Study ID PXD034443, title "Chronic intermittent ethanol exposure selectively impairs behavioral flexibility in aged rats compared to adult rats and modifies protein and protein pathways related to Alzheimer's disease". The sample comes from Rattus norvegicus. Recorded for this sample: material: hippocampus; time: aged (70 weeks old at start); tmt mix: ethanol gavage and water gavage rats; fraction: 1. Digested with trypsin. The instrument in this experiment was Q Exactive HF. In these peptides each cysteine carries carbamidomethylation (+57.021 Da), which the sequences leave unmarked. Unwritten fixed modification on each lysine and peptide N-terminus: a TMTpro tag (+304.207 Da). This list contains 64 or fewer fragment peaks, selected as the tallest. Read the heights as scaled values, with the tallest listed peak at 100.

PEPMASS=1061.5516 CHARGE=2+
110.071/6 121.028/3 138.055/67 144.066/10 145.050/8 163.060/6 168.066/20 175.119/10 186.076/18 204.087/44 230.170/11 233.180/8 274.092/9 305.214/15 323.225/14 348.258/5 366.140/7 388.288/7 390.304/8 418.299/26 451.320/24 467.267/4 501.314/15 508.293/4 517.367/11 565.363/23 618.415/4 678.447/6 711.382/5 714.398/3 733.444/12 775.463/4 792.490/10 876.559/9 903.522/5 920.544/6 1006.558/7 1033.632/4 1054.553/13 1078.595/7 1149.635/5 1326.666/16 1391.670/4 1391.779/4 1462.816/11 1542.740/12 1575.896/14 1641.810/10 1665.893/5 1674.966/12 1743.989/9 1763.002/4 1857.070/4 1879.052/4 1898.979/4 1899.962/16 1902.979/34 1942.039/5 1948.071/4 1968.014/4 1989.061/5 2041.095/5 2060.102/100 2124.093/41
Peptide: LVTDCIAAM(ox)NPDNVLR, 90%
Modified residues: oxidation on M9
Chemical formula: C83[13C]7H153N23[15N]2O29S2
Theoretical neutral mass: 2121.0883 Da
Mass error: +0.2 ppm
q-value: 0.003
Source protein: 3'(2'),5'-bisphosphate nucleotidase 1 (Bpnt1, Q9Z1N4)
Position in protein: 202-217
Neutral mass: 2121.089 Da
Order not shown by the fragments: C5-I6, A7-D12, N13-L15
Fragment ions:
175.119,y1
501.314,y4
418.299,b1
517.367,b2
618.415,b3
733.444,b4
1006.558,b6
390.304,a1
305.214,tag ion